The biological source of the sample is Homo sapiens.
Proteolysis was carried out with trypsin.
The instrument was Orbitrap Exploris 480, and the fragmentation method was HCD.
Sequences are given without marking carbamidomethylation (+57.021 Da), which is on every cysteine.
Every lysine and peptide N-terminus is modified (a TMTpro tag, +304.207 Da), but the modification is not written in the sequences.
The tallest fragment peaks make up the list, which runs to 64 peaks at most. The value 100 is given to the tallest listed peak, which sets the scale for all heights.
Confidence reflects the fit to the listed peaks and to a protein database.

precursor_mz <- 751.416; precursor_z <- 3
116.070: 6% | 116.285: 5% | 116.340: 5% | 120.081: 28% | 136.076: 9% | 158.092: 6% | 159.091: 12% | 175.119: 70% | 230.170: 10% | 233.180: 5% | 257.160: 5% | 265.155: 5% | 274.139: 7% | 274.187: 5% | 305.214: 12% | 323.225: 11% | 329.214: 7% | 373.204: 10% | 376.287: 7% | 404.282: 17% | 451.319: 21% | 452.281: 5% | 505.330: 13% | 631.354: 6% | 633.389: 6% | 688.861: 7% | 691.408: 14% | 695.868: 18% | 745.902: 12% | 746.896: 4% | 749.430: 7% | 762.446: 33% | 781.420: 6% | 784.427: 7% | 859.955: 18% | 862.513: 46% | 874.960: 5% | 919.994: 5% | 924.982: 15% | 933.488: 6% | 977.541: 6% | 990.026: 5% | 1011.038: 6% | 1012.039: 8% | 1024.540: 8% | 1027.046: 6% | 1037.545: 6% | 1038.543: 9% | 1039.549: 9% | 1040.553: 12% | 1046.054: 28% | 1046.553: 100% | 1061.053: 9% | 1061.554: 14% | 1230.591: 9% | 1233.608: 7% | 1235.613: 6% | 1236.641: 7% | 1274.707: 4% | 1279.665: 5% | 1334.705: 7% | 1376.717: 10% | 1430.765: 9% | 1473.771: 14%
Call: not identified